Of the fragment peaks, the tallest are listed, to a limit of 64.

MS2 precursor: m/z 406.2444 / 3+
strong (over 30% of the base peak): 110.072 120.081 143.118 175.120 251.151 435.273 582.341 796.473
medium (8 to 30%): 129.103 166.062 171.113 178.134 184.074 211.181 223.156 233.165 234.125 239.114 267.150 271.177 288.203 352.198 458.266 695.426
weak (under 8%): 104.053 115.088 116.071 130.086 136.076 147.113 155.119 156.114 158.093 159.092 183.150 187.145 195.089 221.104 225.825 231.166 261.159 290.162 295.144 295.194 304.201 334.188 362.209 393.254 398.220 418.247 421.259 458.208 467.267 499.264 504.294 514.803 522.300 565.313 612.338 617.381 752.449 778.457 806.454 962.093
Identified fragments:
110.072: immonium H
120.081: immonium F
143.118: a(2)
158.093: y(1)-NH3
171.113: b(2)
175.120: y(1)
221.104: HT-H2O internal
223.156: LH-CO internal
233.165: IF-CO internal
239.114: HT internal
251.151: LH internal
261.159: IF internal
267.150: FF-CO internal
271.177: y(2)-NH3
288.203: y(2)
295.144: FF internal
334.188: LHT-H2O internal
352.198: LHT internal
362.209: TIF internal
418.247: y(3)-NH3
421.259: b(4)
435.273: y(3)
458.266: y(7)-H2O 2+
467.267: y(7) 2+
499.264: HTIF internal
504.294: b(5)-H2O
514.803: y(8)-H2O 2+
522.300: b(5)
565.313: y(4)-NH3
582.341: y(4)
617.381: b(6)-H2O
695.426: y(5)
778.457: y(6)-H2O
796.473: y(6)
Hits:
1. GILHTIFFLR, very high, 99%
Mods: none
Elemental formula: C60H93N15O12
Theoretical neutral mass: 1215.7128 Da
Intensity explained: 79%
Bonds covered: 8 of 9
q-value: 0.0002
Protein match: Autophagy-related protein 101 (NCU06174, Q7SAR5)
Position in protein: 25-34
Neutral mass: 1215.711 Da
Residues whose order the peaks leave open: G1-I2

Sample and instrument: The sample originates from Neurospora crassa. Recorded for this sample: strain: FGSC 2489; genotype: wild type; medium: Vogel's salts, pre-grown on 2% sucrose; treatment: cellobiose; dose: 0.5%; time: 2 minute. The digesting enzyme was trypsin. Acquisition was done on Q Exactive.